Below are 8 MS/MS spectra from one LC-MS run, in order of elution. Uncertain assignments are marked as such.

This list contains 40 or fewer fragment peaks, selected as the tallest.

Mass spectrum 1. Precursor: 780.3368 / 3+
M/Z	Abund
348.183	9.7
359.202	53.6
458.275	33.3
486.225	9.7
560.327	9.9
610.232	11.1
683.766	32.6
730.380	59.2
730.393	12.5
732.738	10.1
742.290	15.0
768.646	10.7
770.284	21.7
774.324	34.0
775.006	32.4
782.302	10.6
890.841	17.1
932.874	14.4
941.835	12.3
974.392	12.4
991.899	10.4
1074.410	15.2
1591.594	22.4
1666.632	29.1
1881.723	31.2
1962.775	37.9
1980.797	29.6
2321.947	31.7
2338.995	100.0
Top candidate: FTGN(+0.98)HAQSDDYEDGAGNTVPSR, 65% / FTGNHAQ(+0.98)SDDYEDGAGNTVPSR, 15%
Positional isomers that this scan does not fully resolve.
Annotated peaks under the best match:
  359.20 y3
  458.28 y4
  610.23 b11-H2O²⁺
  683.77 b12²⁺
  730.38 y7
  774.32 precursor-H2O³⁺
  890.84 b17²⁺
  1074.41 b10
  1591.59 b15-H2O
  1666.63 b16
  1881.72 b18
  1962.78 b19-H2O
  1980.80 b19
  2339.00 precursor

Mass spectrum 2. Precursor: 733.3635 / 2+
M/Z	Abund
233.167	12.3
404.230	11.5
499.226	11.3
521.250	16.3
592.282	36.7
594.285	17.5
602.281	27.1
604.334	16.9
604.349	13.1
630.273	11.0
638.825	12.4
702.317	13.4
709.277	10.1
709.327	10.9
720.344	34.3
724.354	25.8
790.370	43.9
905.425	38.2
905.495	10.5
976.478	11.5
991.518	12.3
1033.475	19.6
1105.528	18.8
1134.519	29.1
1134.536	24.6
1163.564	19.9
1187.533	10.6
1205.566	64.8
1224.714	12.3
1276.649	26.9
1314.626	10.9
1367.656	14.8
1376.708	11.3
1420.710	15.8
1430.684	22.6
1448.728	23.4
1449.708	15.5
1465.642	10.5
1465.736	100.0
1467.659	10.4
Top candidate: STLGDSSAAASITAGR with an M+1 precursor, 70%
Annotated peaks:
  404.23 y4
  604.33 y6
  630.27 b7-H2O
  638.83 y14²⁺
  724.35 precursor-NH3²⁺
  790.37 b9
  991.52 y11
  1163.56 y13
  1276.65 y14

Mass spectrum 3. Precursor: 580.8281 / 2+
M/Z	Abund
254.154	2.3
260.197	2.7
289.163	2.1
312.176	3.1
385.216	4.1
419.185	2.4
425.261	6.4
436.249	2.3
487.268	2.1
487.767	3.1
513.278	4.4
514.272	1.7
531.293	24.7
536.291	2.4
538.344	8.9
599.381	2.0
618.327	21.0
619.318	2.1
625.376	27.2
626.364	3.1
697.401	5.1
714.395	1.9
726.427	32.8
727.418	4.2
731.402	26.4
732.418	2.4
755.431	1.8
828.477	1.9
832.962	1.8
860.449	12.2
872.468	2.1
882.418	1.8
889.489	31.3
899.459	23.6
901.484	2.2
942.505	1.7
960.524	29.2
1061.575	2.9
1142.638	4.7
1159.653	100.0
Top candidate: VTAYTSILHR, 99%
Modified residues: none
Mass error: +5.8 ppm
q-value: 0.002
Stretches of unproven order: H9-R10
Annotated peaks:
  312.18 y2
  425.26 y3
  531.29 y9²⁺
  538.34 y4
  625.38 y5
  726.43 y6
  872.47 y7-NH3
  889.49 y7
  942.51 y8-H2O
  960.52 y8
  1061.58 y9

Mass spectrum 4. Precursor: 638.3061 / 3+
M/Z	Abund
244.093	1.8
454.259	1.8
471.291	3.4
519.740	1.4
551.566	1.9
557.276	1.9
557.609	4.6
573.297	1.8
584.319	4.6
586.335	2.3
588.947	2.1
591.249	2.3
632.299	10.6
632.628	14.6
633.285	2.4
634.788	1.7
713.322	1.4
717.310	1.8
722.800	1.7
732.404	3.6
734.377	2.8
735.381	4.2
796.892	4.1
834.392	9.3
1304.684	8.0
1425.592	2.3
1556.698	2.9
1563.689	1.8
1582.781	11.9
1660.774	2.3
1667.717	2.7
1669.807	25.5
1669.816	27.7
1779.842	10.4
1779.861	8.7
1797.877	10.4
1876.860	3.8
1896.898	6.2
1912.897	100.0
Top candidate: N(+0.98)QSDYHANLHFNPQVK, 80% / NQ(+0.98)SDYHANLHFNPQVK, 15%
Positional isomers that this scan does not fully resolve.
Annotated peaks under the best match:
  244.09 b2
  471.29 y4
  557.28 y14³⁺
  584.32 y10²⁺
  591.25 b10²⁺
  632.30 precursor-H2O³⁺
  632.63 precursor-NH3³⁺
  732.40 y6
  734.38 y12²⁺
  1304.68 y11
  1425.59 b12-NH3
  1582.78 y13
  1667.72 b14
  1669.81 y14
  1779.86 y15-H2O
  1797.88 y15
  1912.90 precursor

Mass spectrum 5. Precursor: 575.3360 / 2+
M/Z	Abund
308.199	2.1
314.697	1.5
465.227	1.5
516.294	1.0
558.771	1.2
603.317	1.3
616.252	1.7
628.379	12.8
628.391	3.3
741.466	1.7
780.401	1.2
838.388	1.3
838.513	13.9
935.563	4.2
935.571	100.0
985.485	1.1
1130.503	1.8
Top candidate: DVPPIPALTAR, 90%
Modified residues: none
Mass error: +1.8 ppm
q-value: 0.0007
Stretches of unproven order: D1-V2, P6-R11
Annotated peaks:
  308.20 internal-PPI
  314.70 y6²⁺
  628.38 y6
  741.47 y7
  838.51 y8
  935.57 y9

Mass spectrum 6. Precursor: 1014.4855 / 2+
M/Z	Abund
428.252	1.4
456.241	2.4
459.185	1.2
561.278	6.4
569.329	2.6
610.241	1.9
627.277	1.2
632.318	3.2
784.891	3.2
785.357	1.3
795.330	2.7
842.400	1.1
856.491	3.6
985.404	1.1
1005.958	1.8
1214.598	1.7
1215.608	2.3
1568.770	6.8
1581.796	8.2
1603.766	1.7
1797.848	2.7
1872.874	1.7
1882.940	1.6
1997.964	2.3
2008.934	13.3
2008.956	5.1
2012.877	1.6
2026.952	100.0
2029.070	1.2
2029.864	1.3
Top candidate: QTNDPAWGDDAPSLLAAER with an M+1 precursor, 90%
Modified residues: none
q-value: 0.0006
Stretches of unproven order: Q1-T2, P5-A6, G8-D9, D10-A11, P12-R19
Annotated peaks:
  459.19 b4
  627.28 b6
  784.89 y15²⁺
  842.40 y16²⁺
  856.49 y8
  985.40 b9
  1214.60 y12
  1215.61 y12 M+1
  1568.77 y15
  1797.85 y17
  2026.95 precursor

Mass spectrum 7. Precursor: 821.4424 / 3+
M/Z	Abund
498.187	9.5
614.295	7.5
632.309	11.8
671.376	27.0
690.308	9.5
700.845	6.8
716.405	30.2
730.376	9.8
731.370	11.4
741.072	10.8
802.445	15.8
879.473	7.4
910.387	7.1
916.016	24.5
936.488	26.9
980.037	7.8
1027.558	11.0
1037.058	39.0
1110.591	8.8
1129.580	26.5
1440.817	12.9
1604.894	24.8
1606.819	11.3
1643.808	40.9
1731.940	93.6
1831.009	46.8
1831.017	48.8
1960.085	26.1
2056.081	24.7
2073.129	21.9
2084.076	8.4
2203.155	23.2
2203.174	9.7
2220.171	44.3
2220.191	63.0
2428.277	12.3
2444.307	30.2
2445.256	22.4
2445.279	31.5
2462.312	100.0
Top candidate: EIFNQVQYVVQSGPAK(+57.02)DLTLR, 30%
Annotated peaks:
  614.30 b5-H2O
  632.31 b5
  671.38 y12²⁺
  731.37 b6
  802.45 y14²⁺
  916.02 y16²⁺
  980.04 y17²⁺
  1037.06 y18²⁺
  1110.59 y19²⁺
  1440.82 y13
  1643.81 b15-NH3
  1731.94 y15
  1831.01 y16
  2073.13 y18
  2203.16 y19-NH3
  2220.17 y19
  2462.31 precursor

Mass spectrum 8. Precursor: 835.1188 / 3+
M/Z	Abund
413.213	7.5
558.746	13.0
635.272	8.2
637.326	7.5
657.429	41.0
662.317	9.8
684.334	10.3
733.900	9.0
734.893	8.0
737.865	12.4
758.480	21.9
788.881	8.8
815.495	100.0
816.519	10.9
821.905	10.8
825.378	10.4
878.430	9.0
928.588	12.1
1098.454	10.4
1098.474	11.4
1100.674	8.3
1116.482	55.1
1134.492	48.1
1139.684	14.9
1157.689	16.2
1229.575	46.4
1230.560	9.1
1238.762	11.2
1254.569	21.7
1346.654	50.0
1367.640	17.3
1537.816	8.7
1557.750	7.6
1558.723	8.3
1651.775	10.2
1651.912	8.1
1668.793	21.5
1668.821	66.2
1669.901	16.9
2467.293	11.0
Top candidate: WNQNTNQFTLVGATIGTGVLAVAK, 90%
Modified residues: none
Mass error: +4.6 ppm
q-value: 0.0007
Protein match: Uncharacterized protein (A0A6M4B9K2)
Stretches of unproven order: W1-T9, L10-V11, A13-T14, G18-K24
Annotated peaks:
  657.43 y7
  758.48 y8
  815.50 y9
  928.59 y10
  1100.67 y12
  1116.48 b9-H2O
  1134.49 b9
  1139.68 y13-H2O
  1157.69 y13
  1229.58 b10-H2O
  1230.56 b10-NH3
  1238.76 y14-H2O
  1346.65 b11
  1557.75 b14-H2O
  1558.72 b14-NH3

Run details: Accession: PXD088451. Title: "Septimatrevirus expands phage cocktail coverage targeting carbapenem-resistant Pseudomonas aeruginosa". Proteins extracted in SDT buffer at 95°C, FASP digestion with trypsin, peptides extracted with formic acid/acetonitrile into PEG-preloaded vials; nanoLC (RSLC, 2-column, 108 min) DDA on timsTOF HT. The peptides come from proteins digested with trypsin. The instrument in this experiment was timsTOF HT.